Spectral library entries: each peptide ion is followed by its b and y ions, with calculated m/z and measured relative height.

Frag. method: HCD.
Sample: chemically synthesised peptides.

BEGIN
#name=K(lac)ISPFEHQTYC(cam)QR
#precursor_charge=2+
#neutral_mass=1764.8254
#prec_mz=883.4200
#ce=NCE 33
mass      I         Ion
=============================
911.4622  143       b7
401.2395  1000      b3
314.2074  450       b2
303.1775  135       y2
175.1190  636       y1
END

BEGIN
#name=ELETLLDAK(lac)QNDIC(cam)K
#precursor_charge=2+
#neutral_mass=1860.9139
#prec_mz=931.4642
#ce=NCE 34
mass      I         Ion
=============================
473.2242  406       b4
372.1765  286       b3
243.1339  1000      b2
147.1128  973       y1
END

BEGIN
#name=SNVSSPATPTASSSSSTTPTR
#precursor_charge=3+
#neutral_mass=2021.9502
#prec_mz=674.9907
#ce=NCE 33
mass      I         Ion
=============================
1279.6124 231       y13
1182.5597 137       y12
1081.5120 144       y11
1010.4749 164       y10
923.4429  165       y9
836.4108  141       y8
749.3788  238       y7
662.3468  147       y6
643.3046  116       b7
575.3148  117       y5
474.2671  122       y4
373.2194  169       y3
301.1506  217       b3
202.0822  1000      b2
175.1190  296       y1
END

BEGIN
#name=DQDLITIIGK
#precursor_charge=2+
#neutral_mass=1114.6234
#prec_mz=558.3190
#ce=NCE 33
mass      I         Ion
=============================
1000.6037 16        y9
872.5452  855       y8
799.4196  9         b7
757.5182  369       y7
686.3356  31        b6
644.4341  781       y6
585.2878  23        b5
531.3501  855       y5
472.2038  135       b4
430.3024  287       y4
359.1198  1000      b3
317.2183  884       y3
244.0928  735       b2
204.1343  801       y2
147.1128  157       y1
END

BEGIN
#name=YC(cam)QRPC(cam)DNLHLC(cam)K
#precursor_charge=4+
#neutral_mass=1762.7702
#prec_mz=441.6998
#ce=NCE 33
mass      I         Ion
=============================
1094.4142 82        b8
1059.4711 73        y8
980.3713  34        b7
899.4404  75        y7
784.4134  66        y6
720.8454  40        y11²⁺
670.3705  92        y5
656.8161  141       y10²⁺
608.2609  35        b4
604.2528  28        b9²⁺
578.7655  153       y9²⁺
557.2864  612       y4
547.7108  61        b8²⁺
534.2429  334       y12³⁺
486.5519  25        b11³⁺
480.8994  186       y11³⁺
420.2275  655       y3
392.7104  21        y6²⁺
335.6889  95        y5²⁺
324.1013  137       b2
307.1435  1000      y2
279.1469  492       y4²⁺
147.1128  445       y1
END

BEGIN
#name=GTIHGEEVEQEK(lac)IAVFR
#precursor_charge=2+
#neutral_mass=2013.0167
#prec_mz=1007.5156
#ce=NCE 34
mass      I         Ion
=============================
1742.8708 81        y14
1605.8119 1000      y13
1548.7904 205       y12
1419.7478 227       y11
1409.6543 63        b12
1290.7052 265       y10
1191.6368 368       y9
1062.5942 183       y8
934.5356  119       y7
871.9390  527       y14²⁺
823.3945  97        b8
805.4930  134       y6
724.3260  134       b7
605.3770  66        y5
595.2834  144       b6
492.2929  172       y4
466.2408  90        b5
421.2558  60        y3
409.2194  264       b4
322.1874  120       y2
175.1190  241       y1
159.0764  42        b2
END

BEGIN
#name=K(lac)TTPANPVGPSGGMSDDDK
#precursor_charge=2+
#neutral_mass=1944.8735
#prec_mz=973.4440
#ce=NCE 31
mass      I         Ion
=============================
1543.6693 161       y16
1446.6166 16        y15
1375.5795 224       y14
1261.5365 966       y13
1236.6219 46        b13
1164.4838 71        y12
1065.4153 1000      y11
1008.3939 598       y10
938.4942  21        b9
911.3411  158       y9
824.3091  137       y8
822.8621  43        y17²⁺
772.3383  392       y16²⁺
767.2876  33        y7
710.2662  15        y6
688.2933  44        y14²⁺
685.3515  132       b6
631.2719  46        y13²⁺
579.2256  144       y5
571.3086  10        b5
533.2113  67        y11²⁺
403.2187  842       b3
377.1667  65        y3
302.1711  429       b2
262.1397  104       y2
147.1128  110       y1
END

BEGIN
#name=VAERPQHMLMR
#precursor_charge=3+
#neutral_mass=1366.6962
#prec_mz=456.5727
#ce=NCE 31
mass      I         Ion
=============================
1062.5513 2         b9
949.4672  1         b8
912.4542  18        y7
818.4268  10        b7
815.4015  4         y6
687.3429  7         y5
681.3679  52        b6
634.8212  507       y10²⁺
599.3026  193       y9²⁺
597.2996  24        b10²⁺
550.2840  77        y4
534.7813  30        y8²⁺
531.7793  12        b9²⁺
475.2373  10        b8²⁺
456.7307  100       y7²⁺
456.2565  1000      b4
409.7170  32        b7²⁺
344.1751  39        y5²⁺
306.1594  23        y2
300.1554  11        b3
228.6319  3         b4²⁺
210.1254  1         y3²⁺
175.1190  168       y1
171.1128  33        b2
END

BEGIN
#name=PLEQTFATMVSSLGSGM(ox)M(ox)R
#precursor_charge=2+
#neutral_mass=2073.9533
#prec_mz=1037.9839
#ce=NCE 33
mass      I         Ion
=============================
1506.6749 154       y14
1359.6066 230       y13
1288.5695 140       y12
1187.5217 177       y11
1056.4812 238       y10
957.4128  325       y9
670.2647  165       y6
569.2930  143       b5
468.2453  736       b4
340.1867  1000      b3
211.1441  870       b2
175.1190  532       y1
END

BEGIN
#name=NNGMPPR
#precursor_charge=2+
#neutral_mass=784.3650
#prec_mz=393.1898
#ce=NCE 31
mass      I         Ion
=============================
671.3293  62        y6
557.2864  542       y5
514.2078  3         b5
500.2650  180       y4
417.1551  11        b4
369.2245  1000      y3
336.1683  22        y6²⁺
286.1146  233       b3
272.1717  135       y2
229.0931  274       b2
175.1190  591       y1
END